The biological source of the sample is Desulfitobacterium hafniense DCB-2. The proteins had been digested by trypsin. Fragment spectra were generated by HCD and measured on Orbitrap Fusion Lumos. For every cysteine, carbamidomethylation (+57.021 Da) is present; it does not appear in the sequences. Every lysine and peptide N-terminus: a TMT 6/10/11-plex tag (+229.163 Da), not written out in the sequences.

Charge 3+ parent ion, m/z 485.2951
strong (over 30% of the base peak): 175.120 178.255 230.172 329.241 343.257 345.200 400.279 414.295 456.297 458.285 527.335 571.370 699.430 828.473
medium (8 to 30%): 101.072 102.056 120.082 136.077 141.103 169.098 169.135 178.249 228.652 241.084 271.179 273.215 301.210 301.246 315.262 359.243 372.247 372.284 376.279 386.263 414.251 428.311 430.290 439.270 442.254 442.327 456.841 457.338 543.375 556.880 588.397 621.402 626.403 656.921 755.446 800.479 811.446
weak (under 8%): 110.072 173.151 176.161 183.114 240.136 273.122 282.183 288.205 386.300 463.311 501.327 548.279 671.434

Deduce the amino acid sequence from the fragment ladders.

The precursor appears at m/z 485.2951 with charge 3+; its neutral mass is 1452.863 Da.

From a start of water plus a proton (19.018), the y ions read from the C-terminal end:
y1 175.120: +156.102 = R
y2 288.205: +113.085 = L/I
y3 359.243: +71.038 = A
y4 456.297: +97.054 = P
y5 527.335: +71.038 = A
y6 626.403: +99.068 = V
y7 755.446: +129.043 = E
From the last y ion to the intact peptide (MH+): 698.42 = a gap that this step does not resolve

b ladder, read from the N-terminal end, beginning with a proton (1.007):
b1 329.241: +328.234 = V with the terminal +229.16
b2 458.285: +129.044 = E
b3 571.370: +113.085 = L/I
b4 699.430: +128.060 = Q
b5 828.473: +129.043 = E

The matched sequence, VELQEVAPALR, has a theoretical mass of 1452.850 Da. Caveat: nothing in these steps tells L from I.

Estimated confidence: 99%
Labelled peaks: {"tag ion": 230.172, "b2": 458.285, "y4": 456.297, "b3": 571.370, "b1": 329.241, "b4": 699.430, "y5": 527.335, "b5": 828.473, "y1": 175.120, "y6": 626.403, "y7": 755.446, "a1": 301.246, "y8 2+": 442.254, "y4 2+": 228.652, "internal AP": 169.098, "E immonium": 102.056, "y4-NH3": 439.270, "y3": 359.243, "a5": 800.479, "a2": 430.290, "a3": 543.375, "Q immonium": 101.072, "internal AP-CO": 141.103, "b5-NH3": 811.446, "y2-NH3": 271.179, "internal PAL": 282.183, "a4": 671.434, "y2": 288.205, "internal APA": 240.136}